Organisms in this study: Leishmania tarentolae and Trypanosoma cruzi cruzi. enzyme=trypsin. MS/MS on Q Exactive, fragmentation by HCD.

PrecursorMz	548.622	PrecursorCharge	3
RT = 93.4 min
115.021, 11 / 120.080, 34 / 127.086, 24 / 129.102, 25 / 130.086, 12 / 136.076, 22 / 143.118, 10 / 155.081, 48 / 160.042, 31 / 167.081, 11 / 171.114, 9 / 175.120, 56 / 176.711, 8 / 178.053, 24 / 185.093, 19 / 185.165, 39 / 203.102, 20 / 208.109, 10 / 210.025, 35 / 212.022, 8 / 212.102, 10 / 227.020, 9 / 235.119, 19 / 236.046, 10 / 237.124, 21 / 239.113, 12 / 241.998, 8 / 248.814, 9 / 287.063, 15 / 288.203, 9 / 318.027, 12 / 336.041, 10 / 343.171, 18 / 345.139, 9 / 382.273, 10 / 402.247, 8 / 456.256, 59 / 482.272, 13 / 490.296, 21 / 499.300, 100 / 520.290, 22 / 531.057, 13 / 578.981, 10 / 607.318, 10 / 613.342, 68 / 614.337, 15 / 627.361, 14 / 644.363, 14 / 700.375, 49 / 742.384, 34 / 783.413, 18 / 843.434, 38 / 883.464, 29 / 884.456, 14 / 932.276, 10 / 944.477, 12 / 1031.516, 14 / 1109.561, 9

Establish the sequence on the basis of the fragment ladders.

Neutral precursor mass: 1642.844 Da, from m/z 548.622 at charge 3+.

In the y series, reading runs from the C-terminus and begins at water plus a proton (19.018):
y1 175.120: +156.102 = R
y2 288.203: +113.083 = L/I
y3 402.247: +114.044 = N
y4 499.300: +97.053 = P
y5 613.342: +114.042 = N
y6 742.384: +129.042 = E
y7 843.434: +101.050 = T
y8 944.477: +101.043 = T
From the end of the y ladder to the whole peptide (MH+): 699.37 = an open gap

b series | from N-terminus | start H+ (1.007):
b ion 343.171: +342.164 = a gap that fits R + W (order open)
b ion 456.256: +113.085 = L/I
b ion 700.375: +244.119 = a gap that fits F + P, or L/I + M (order open)
b ion 1031.516: +331.141 = an open gap

Sequence with mass gaps: [gap 342.164]L[gap 244.119]TTENPNLR. I and L are not distinguished.

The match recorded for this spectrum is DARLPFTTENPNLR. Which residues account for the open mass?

The gap of 342.164 is DAR, calculated 342.165.
The gap of 244.119 is PF, calculated 244.121.
Whole peptide: calculated 1642.843 Da, measured 1642.844.

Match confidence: 0.99
Annotation:
m/z 120.080: F immonium
m/z 175.120: y1
m/z 185.093: TT-18 internal
m/z 203.102: TT internal
m/z 212.102: NP internal
m/z 288.203: y2
m/z 343.171: b3
m/z 345.139: TEN internal
m/z 402.247: y3
m/z 456.256: b4
m/z 482.272: y4-17
m/z 499.300: y4
m/z 613.342: y5
m/z 700.375: b6
m/z 742.384: y6
m/z 783.413: b7-18
m/z 843.434: y7
m/z 884.456: b8-18
m/z 944.477: y8
m/z 1031.516: b9